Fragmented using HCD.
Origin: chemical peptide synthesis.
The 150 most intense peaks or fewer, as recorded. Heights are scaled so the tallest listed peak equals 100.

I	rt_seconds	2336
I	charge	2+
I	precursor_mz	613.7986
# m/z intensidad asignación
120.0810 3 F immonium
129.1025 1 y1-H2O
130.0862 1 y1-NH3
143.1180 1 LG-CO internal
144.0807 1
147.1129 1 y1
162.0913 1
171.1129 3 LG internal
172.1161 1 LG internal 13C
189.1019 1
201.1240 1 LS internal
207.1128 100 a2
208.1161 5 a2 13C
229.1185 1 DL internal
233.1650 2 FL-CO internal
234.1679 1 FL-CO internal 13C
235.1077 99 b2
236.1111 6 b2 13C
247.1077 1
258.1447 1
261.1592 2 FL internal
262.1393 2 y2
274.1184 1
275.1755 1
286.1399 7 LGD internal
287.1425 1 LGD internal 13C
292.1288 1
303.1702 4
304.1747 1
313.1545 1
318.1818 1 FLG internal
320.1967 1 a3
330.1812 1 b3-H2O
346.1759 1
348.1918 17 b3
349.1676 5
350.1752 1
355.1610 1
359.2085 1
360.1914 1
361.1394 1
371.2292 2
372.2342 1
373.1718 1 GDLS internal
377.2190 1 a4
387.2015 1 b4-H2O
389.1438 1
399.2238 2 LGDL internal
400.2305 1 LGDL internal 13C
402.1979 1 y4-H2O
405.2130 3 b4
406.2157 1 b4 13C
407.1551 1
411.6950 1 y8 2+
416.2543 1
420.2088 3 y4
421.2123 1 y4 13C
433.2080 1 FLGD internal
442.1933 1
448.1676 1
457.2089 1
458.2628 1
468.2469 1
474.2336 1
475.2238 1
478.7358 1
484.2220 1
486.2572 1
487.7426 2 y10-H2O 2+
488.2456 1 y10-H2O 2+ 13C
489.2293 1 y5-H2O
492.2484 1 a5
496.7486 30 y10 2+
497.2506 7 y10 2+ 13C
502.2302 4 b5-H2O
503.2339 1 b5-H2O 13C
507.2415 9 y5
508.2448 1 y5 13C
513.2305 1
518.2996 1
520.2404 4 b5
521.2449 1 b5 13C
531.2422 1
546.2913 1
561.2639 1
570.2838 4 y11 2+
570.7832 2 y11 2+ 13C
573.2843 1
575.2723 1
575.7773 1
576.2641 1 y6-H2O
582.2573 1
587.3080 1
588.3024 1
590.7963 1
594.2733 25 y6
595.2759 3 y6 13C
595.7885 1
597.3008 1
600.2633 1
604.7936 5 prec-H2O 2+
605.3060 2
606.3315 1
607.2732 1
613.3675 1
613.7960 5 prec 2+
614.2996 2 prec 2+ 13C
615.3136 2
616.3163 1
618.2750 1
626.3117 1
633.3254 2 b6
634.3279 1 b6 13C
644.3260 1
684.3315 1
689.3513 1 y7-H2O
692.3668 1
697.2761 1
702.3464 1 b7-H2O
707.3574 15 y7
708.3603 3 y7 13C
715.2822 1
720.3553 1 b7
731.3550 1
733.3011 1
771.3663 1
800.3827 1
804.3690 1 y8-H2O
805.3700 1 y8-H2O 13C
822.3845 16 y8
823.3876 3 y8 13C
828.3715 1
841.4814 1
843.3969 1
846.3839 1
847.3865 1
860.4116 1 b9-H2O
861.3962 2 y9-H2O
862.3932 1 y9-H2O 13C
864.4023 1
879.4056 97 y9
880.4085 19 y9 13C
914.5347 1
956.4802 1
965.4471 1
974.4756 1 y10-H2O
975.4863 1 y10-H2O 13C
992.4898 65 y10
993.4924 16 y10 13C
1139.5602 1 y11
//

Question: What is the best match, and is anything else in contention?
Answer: SFLGDLSSASDK [0.99]

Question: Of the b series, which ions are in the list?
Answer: b2, b3, b4, b5, b6 and b7.